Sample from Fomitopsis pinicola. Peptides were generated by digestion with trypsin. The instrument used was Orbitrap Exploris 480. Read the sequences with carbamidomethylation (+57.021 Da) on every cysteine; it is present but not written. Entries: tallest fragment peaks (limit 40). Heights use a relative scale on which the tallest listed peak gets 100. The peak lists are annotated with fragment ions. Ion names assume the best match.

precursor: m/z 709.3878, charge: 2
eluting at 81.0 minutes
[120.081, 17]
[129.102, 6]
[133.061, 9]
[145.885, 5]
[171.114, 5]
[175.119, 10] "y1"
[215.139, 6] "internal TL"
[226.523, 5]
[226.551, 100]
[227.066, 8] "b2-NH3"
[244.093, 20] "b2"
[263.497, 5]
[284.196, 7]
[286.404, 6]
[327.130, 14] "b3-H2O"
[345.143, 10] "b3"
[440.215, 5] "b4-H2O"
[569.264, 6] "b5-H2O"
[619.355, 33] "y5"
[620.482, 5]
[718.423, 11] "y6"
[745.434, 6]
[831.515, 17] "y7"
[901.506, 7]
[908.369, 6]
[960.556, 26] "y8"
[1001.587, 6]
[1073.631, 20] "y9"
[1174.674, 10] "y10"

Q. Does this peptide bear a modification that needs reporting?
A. No modifications to list.

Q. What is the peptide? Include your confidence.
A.
1) DQTLELVPIYAR (confidence 0.99)

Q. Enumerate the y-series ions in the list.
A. y1, y5, y6, y7, y8, y9 and y10.